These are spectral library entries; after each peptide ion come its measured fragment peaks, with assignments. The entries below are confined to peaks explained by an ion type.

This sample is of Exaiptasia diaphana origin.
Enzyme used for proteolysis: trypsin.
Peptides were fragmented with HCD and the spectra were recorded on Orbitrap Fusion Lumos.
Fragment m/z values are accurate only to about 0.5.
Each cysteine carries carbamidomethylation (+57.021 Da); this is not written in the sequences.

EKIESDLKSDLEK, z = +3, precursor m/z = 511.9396
129.1	100	y1-18
147.1	39	y1
240.1	29	b2-18
353.2	13	b3-18
371.1	13	b3
389.2	13	y3
416.9	47	y7^2
469.1	14	y12^3
500.2	14	b4
506.0	61	precursor-18^3
518.0	18	y9^2
582.4	26	y10^2
591.3	38	y5
638.9	41	y11^2
702.4	14	b6
719.2	16	y6
Conf.: 0.99

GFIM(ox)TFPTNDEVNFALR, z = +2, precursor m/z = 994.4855
120.2	16	imm F
175.3	12	y1
205.2	8	b2
288.2	9	y2
318.2	15	b3
359.3	9	y3
465.2	8	b4
548.2	9	b5-18
620.4	8	y5
638.3	9	y11^2
695.3	8	b6-18
719.3	8	y6
836.3	7	y14^2
848.3	17	y7
849.4	8	y7 iso1
963.4	9	y8
1077.4	9	y9
1178.4	9	y10
1258.5	9	y11-17
1275.5	100	y11
1276.5	72	y11 iso1
1422.5	13	y12
1423.5	10	y12 iso1
Conf.: 0.99

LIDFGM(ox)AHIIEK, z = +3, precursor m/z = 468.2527
120.0	64	imm F
129.1	45	y1-18
147.1	34	y1
199.1	100	a2
227.1	26	b2
258.1	19	y2-18
276.1	17	y2
382.7	93	b7^2
457.7	20	y8^2
502.2	21	y4
531.3	24	y9^2
588.8	30	y10^2
710.4	20	y6
764.3	57	b7
765.3	31	b7 iso1
914.4	20	y8
Conf.: 0.99